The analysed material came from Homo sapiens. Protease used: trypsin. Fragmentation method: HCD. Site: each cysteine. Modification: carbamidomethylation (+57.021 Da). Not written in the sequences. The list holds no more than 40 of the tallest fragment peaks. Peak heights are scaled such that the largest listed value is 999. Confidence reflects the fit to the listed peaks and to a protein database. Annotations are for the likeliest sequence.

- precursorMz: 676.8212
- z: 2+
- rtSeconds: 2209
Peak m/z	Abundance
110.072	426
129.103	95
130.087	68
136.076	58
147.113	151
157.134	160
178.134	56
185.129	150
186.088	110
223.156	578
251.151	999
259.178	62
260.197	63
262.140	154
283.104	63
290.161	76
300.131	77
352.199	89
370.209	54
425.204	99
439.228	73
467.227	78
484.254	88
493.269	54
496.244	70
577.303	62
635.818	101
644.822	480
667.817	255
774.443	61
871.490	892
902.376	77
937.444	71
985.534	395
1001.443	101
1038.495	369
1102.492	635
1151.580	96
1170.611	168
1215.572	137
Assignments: 147.113: y1 +K, 262.140: y2 +D, 425.204: y3 +Y, 496.244: y4 +A, 902.376: y7 +QM(+15.99)M, 1001.443: y8 +V, 1102.492: y9 +T, 1215.572: y10 +L, 251.151: b2 +HL, 352.199: b3 +T, 129.103: y1-H2O, 130.087: y1-NH3, 937.444: y8-CH4SO, 1038.495: y9-CH4SO, 1151.580: y10-CH4SO, 223.156: a2, 644.822: prec-CH4SO 2+, 667.817: prec-H2O 2+, 110.072: immonium H, 136.076: immonium Y
Proposed peptides:
1) HLTVQM(+15.99)MAYDK - 50%
2) HLTVQMM(+15.99)AYDK - 45%
Same sequence; the site is what is uncertain.
Organism: Homo sapiens